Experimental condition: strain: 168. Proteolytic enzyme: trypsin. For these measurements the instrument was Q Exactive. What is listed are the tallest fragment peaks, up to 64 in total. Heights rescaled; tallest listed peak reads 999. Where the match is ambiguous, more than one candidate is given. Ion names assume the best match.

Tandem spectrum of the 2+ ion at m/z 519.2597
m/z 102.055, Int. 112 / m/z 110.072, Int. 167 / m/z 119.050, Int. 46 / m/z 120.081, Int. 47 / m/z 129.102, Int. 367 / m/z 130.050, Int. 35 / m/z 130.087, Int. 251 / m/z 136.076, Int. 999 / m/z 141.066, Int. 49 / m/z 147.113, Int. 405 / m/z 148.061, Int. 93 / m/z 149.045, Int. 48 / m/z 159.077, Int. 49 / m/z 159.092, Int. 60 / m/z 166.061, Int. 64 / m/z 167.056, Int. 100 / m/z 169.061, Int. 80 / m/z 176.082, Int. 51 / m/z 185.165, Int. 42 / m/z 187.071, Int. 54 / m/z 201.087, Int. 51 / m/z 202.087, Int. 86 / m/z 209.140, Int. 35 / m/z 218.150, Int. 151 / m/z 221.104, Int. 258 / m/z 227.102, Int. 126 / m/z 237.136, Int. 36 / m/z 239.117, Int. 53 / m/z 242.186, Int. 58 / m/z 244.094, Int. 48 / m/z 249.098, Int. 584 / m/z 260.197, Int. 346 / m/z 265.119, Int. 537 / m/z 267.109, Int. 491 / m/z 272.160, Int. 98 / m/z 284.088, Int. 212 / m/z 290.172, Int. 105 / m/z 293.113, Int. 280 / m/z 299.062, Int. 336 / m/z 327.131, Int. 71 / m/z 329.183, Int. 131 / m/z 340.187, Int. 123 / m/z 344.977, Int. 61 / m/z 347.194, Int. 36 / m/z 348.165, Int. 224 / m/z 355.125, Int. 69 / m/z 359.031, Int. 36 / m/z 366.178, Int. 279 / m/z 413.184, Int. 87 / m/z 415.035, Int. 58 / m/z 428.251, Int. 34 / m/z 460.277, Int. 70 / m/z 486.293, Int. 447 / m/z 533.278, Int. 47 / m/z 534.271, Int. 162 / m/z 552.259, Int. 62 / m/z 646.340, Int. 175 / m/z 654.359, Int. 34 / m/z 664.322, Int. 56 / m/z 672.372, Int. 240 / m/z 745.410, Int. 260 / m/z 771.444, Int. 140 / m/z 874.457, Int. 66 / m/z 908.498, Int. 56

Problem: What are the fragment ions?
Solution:
y1: 147.113
y2: 290.172
y4: 460.277
y6: 646.340
y7: 745.410
y8: 874.457
b2: 293.113
y1-18: 129.102
y1-17: 130.087
y2-18: 272.160
a2: 265.119
internal-GEG: 244.094
imm E: 102.055
imm Y: 136.076

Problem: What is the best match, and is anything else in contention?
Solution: YEVGEGIE(+14.02)K (confidence 0.90)